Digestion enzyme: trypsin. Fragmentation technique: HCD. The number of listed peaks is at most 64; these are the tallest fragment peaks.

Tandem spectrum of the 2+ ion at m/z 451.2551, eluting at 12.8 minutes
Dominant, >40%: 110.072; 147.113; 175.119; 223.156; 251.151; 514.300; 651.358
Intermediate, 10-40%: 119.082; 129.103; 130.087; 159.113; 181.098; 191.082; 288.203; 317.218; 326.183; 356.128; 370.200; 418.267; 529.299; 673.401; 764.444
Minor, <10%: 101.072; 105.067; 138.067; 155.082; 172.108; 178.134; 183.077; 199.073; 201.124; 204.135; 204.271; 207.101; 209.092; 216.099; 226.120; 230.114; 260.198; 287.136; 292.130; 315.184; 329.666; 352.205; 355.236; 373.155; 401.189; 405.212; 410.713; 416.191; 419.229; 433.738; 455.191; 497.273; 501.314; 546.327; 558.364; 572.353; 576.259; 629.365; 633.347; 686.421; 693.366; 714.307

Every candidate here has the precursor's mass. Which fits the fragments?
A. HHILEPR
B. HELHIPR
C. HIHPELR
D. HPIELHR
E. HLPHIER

HIHPELR, listed as C. Matches (b and y ions) = 4 for A, 2 for B, 7 for C, 2 for D and 5 for E.

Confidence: firm
Assigned peaks: 110.072 [imm H], 175.119 [y1], 223.156 [a2], 251.151 [b2], 288.203 [y2], 326.183 [y5^2], 370.200 [b3-H2O], 497.273 [y4-NH3], 514.300 [y4], 633.347 [y5-H2O], 651.358 [y5], 764.444 [y6]